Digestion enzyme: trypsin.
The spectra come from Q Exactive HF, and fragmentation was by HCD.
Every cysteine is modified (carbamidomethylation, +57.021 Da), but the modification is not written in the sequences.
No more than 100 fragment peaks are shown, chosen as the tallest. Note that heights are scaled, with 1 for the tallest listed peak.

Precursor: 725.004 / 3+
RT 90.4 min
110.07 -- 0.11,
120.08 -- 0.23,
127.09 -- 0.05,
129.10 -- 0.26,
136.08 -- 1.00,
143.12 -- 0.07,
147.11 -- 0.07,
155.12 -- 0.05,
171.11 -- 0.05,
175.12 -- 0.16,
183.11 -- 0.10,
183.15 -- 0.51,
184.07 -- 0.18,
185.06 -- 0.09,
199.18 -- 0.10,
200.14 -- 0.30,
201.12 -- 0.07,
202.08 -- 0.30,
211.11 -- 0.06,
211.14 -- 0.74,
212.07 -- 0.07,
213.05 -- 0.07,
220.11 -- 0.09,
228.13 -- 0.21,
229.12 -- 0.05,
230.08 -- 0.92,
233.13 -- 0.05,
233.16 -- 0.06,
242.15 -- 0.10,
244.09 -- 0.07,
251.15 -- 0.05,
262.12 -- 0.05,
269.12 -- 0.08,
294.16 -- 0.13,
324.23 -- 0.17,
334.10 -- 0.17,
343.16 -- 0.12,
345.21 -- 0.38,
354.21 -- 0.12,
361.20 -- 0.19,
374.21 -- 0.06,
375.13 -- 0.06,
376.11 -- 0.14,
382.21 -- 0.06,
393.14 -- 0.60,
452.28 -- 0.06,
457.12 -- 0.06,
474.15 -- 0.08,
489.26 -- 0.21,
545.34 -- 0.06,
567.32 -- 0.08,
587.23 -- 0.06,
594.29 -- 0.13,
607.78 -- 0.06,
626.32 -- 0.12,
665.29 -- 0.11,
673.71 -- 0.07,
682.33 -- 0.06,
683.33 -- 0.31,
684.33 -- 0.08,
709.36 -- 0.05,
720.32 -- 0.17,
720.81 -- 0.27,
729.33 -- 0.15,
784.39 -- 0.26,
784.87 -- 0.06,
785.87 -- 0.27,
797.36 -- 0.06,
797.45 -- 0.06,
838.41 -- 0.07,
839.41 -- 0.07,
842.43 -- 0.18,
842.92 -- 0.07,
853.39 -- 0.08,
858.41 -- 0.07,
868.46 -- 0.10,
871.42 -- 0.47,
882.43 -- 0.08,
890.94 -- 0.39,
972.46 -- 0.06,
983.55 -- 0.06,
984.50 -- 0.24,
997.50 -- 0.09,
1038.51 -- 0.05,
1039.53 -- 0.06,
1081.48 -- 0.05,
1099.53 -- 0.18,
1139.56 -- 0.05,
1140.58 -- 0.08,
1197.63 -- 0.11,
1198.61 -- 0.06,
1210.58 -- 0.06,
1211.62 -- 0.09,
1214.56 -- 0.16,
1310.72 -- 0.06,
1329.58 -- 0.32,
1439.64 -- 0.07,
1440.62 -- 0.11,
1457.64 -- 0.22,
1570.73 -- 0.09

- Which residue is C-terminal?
  Residue: arginine (R).

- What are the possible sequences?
  1) NDYPLIQDDDLSTGHQWR - near certain

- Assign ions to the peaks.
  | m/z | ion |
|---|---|
| 110.07 | immonium H |
| 136.08 | immonium Y |
| 175.12 | y1 |
| 183.11 | int(LS-H2O) |
| 183.15 | int(PL-CO) |
| 201.12 | int(LS) |
| 202.08 | a2 |
| 211.14 | int(PL) |
| 212.07 | b2-H2O |
| 213.05 | b2-NH3 |
| 229.12 | int(DL) |
| 230.08 | b2 |
| 242.15 | int(IQ) |
| 244.09 | int(QD) |
| 324.23 | int(PLI) |
| 361.20 | y2 |
| 374.21 | int(YPL) |
| 375.13 | b3-H2O |
| 376.11 | b3-NH3 |
| 393.14 | b3 |
| 452.28 | int(PLIQ) |
| 474.15 | int(QDDD) |
| 489.26 | y3 |
| 567.32 | int(PLIQD) |
| 594.29 | y15 3+ |
| 607.78 | y10 2+ |
| 626.32 | y4 |
| 665.29 | y11 2+ |
| 683.33 | y5 |
| 720.32 | y12-H2O 2+ |
| 720.81 | y12-NH3 2+ |
| 729.33 | y12 2+ |
| 784.39 | y6 |
| 785.87 | y13 2+ |
| 871.42 | y7 |
| 890.94 | y15 2+ |
| 972.46 | y16 2+ |
| 984.50 | y8 |
| 1099.53 | y9 |
| 1214.56 | y10 |
| 1329.58 | y11 |
| 1439.64 | y12-H2O |
| 1440.62 | y12-NH3 |
| 1457.64 | y12 |
| 1570.73 | y13 |